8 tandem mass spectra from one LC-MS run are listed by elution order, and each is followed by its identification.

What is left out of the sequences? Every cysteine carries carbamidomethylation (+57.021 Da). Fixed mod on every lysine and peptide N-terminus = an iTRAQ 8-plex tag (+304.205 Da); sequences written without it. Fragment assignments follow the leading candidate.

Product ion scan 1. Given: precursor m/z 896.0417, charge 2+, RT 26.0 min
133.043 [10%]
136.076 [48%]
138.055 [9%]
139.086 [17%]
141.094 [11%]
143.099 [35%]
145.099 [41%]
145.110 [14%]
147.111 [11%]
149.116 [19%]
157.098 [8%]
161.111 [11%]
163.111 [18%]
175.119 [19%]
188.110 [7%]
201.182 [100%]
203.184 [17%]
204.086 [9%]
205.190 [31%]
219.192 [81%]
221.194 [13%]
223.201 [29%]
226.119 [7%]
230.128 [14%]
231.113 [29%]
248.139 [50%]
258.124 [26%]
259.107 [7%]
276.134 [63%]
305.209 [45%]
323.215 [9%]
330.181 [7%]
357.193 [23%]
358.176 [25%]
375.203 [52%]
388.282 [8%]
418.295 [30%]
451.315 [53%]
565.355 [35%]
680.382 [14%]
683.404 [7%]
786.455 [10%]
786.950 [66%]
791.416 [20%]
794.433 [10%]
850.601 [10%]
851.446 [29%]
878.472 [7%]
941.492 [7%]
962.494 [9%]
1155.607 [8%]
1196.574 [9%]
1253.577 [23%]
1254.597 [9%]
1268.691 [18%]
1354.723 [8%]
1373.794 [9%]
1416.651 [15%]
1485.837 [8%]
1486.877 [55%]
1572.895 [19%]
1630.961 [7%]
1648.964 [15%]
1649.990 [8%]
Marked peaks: 418.30 = b1, 451.32 = y1, 683.40 = y3, 794.43 = y4-H2O, 850.60 = b2, 941.49 = y5, 1373.79 = y6
Sequences that fit:
  IKEETMK [90%]
Chemical formula: C58[13C]21H139N18[15N]3O22S
Precursor mass error: -2.9 ppm
Matched intensity: 9%
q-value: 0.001
Protein's organism: Penaeus vannamei

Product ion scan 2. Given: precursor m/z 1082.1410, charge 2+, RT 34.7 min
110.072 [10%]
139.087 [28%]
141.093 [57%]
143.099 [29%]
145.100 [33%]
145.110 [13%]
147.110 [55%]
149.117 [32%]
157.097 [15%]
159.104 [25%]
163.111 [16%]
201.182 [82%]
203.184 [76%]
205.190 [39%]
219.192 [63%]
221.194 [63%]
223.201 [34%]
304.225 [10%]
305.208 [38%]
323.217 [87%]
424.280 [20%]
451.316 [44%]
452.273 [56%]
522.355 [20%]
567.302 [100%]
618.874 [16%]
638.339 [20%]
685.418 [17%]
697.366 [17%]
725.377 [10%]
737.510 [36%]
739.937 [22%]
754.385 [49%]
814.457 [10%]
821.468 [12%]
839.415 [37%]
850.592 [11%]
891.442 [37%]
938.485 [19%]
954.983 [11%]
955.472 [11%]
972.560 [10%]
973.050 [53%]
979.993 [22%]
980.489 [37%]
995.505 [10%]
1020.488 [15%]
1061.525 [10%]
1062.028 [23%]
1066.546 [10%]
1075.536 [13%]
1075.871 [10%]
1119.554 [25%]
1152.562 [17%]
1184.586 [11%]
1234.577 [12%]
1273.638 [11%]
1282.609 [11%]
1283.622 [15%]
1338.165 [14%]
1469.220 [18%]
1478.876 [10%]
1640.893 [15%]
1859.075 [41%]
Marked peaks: 451.32 = y1, 522.36 = y2, 618.87 = b5 2+, 685.42 = y3, 737.51 = b1, 739.94 = b7 2+, 814.46 = y4, 821.47 = b8 2+, 850.59 = b2, 1478.88 = b7
Sequences that fit:
  KLEEQIEYAK [90%]
Chemical formula: C77[13C]21H163N22[15N]3O28
Precursor mass error: -1.9 ppm
Matched intensity: 11%
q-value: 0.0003
Protein's organism: Penaeus vannamei

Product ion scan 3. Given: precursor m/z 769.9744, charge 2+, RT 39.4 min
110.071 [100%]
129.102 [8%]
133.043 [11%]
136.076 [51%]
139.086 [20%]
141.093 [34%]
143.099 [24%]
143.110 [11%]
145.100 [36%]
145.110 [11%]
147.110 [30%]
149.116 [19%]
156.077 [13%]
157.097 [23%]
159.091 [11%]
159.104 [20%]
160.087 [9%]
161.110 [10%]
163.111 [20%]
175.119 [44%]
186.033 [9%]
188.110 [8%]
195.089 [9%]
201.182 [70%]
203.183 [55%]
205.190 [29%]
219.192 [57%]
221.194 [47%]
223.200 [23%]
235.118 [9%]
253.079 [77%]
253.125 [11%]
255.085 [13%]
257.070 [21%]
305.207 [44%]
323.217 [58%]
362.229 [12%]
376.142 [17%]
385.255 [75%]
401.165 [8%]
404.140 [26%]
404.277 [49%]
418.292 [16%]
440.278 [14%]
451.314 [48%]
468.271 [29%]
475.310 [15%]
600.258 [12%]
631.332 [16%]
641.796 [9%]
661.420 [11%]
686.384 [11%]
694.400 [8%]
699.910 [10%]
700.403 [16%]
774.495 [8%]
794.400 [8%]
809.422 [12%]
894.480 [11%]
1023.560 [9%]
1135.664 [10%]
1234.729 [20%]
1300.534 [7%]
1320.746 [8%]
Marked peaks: 305.21 = cleaved tag, 404.28 = b1, 451.31 = y1, 661.42 = b4, 774.50 = b5, 1135.66 = y8
Sequences that fit:
  VSGLIENAK [90%]
Chemical formula: C54[13C]14H119N17[15N]2O20
Precursor mass error: +3.5 ppm
Matched intensity: 11%
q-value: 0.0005
Protein's organism: Penaeus vannamei

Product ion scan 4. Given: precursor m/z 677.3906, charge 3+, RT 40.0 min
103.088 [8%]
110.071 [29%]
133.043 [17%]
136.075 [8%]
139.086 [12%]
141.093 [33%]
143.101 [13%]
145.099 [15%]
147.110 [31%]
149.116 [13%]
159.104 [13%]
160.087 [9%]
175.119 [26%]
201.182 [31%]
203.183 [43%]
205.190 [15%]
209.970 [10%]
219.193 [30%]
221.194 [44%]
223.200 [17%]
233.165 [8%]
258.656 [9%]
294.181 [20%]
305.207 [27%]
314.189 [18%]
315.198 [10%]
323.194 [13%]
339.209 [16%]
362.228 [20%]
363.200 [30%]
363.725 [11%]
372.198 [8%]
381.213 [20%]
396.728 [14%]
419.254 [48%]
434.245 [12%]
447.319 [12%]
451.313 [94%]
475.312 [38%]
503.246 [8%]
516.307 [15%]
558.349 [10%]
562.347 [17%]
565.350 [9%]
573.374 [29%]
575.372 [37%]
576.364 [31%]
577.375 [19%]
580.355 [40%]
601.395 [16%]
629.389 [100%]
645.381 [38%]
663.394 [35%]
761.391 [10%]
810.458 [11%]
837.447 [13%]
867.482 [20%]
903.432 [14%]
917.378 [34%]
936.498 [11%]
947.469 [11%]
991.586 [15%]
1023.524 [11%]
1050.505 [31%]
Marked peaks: 133.04 = immonium C(cam), 294.18 = PPV internal, 339.21 = y3 2+, 381.21 = PPVS internal, 419.25 = b1, 451.31 = y1, 516.31 = b2, 562.35 = y2-H2O, 580.36 = y2, 601.40 = a3, 629.39 = b3, 837.45 = y4, 991.59 = b7-H2O
Sequences that fit:
  NPLPPVSLACPEK [99%]
Chemical formula: C77[13C]14H152N22[15N]2O25S
Precursor mass error: +0.4 ppm
Matched intensity: 30%
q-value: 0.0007
Protein's organism: Penaeus vannamei

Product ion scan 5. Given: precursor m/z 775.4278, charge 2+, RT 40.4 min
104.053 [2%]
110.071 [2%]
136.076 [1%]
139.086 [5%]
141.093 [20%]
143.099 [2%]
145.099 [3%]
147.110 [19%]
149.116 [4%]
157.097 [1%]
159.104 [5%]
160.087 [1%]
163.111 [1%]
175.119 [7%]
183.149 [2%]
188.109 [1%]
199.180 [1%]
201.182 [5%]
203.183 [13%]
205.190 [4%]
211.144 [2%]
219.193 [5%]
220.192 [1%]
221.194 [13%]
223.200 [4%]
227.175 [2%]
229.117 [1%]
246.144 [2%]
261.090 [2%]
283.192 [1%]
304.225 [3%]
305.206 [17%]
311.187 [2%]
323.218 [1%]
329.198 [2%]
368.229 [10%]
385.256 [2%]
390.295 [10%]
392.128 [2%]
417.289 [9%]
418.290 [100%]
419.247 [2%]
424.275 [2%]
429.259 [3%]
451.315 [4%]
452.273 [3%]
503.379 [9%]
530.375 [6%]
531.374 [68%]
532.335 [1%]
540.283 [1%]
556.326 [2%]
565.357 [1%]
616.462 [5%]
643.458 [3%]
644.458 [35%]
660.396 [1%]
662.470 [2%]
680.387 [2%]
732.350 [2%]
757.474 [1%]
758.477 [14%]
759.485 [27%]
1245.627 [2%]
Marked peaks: 104.05 = immonium M, 451.32 = y1, 452.27 = b1, 565.36 = b2, 680.39 = b3
Sequences that fit:
  FLDMSSNK [90%]
Chemical formula: C54[13C]14H112N16[15N]2O20S
Precursor mass error: -1.3 ppm
Matched intensity: 3%
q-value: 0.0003
Protein's organism: Penaeus vannamei

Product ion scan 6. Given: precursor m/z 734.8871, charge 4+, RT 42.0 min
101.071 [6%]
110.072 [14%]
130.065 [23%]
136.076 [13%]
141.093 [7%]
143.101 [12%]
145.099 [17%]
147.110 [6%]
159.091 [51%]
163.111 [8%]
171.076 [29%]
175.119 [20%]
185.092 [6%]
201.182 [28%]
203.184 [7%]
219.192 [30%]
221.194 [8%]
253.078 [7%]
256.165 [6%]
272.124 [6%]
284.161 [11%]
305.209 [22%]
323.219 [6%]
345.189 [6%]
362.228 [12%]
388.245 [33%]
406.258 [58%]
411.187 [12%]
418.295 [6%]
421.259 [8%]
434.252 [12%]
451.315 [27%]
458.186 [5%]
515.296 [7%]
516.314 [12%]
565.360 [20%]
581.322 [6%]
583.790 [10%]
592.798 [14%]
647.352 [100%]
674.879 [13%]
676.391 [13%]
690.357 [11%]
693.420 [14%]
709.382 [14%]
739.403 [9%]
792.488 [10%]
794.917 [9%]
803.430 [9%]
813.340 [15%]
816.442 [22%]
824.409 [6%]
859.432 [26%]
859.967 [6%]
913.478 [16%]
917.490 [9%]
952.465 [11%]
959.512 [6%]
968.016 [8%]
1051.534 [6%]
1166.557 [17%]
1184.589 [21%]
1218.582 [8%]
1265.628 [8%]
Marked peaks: 101.07 = immonium Q, 159.09 = immonium W, 175.12 = y1, 406.26 = b1, 411.19 = PPSE internal, 421.26 = y3, 647.35 = y5, 674.88 = y9 2+, 739.40 = y10 2+, 794.92 = y11-NH3 2+, 803.43 = y11 2+, 816.44 = b5, 859.43 = y7, 859.97 = y12 2+, 917.49 = y13 2+, 959.51 = y14-NH3 2+, 968.02 = y14 2+, 1218.58 = b8
Sequences that fit:
  TPPSEWTDIQEGKPDPEFVR [99%]
Chemical formula: C118[13C]14H202N32[15N]2O41
Precursor mass error: +0.5 ppm
Matched intensity: 39%
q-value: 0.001
Protein's organism: Penaeus vannamei

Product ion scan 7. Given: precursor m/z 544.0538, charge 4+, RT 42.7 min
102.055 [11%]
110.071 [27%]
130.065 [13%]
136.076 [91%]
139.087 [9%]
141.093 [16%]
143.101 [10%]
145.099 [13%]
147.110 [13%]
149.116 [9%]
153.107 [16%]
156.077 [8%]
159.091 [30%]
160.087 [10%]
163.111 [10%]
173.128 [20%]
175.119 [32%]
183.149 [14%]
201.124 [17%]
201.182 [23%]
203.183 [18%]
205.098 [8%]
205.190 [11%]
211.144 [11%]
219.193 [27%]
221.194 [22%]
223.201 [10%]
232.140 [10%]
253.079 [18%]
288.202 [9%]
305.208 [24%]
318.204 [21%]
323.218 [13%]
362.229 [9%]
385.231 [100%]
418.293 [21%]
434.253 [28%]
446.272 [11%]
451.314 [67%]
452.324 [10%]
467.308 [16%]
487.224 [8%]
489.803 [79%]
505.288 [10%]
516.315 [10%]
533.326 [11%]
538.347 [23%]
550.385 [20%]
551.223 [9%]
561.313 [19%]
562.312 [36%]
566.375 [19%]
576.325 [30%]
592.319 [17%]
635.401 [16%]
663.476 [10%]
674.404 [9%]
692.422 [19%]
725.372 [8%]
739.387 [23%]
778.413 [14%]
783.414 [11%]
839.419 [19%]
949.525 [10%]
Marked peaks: 102.06 = immonium E, 136.08 = immonium Y, 318.20 = y3 2+, 434.25 = b1, 451.31 = y1, 505.29 = b2, 538.35 = y2, 562.31 = b3, 635.40 = y3, 674.40 = y4-H2O, 692.42 = y4, 725.37 = b4, 839.42 = b6
Sequences that fit:
  EAGYGGLSLSIEGPSK [99%]
Chemical formula: C82[13C]14H157N23[15N]2O31
Precursor mass error: -1.2 ppm
Matched intensity: 28%
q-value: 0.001
Protein's organism: Penaeus vannamei

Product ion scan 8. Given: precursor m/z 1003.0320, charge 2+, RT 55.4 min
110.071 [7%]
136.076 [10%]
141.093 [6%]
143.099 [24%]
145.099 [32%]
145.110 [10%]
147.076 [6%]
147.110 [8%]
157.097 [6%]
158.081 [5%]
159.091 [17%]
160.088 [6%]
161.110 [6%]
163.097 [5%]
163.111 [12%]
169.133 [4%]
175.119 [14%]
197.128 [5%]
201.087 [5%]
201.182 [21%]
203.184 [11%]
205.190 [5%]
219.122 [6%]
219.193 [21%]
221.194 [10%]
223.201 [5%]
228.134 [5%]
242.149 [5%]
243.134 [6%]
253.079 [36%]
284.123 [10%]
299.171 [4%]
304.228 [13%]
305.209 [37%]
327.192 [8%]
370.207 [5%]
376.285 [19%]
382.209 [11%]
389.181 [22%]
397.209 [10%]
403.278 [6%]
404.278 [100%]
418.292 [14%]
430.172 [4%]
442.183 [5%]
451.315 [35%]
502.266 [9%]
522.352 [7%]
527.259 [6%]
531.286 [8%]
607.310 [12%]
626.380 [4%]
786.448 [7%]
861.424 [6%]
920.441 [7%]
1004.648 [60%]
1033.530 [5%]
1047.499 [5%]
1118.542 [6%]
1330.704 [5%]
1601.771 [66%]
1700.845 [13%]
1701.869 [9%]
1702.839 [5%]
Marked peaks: 159.09 = immonium W, 175.12 = y1, 228.13 = AGV internal, 299.17 = AAGV internal, 305.21 = cleaved tag, 376.29 = a1, 404.28 = b1, 531.29 = y5, 861.42 = y8, 1047.50 = y9, 1118.54 = y10, 1601.77 = y15, 1701.87 = b14
Sequences that fit:
  VPGSLEAWMQAAGVER [90%]
Chemical formula: C81[13C]7H141N24[15N]O26S
Precursor mass error: +4.4 ppm
Matched intensity: 34%
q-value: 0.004

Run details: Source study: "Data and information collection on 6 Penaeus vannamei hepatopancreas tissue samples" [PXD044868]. Sampled organism(s): Penaeus vannamei. Conditions of this sample: material: hepatopancreas; treatment: white spot syndrome virus infection; time: 12 h post infection. The protease here was trypsin. Measured on Q Exactive HF.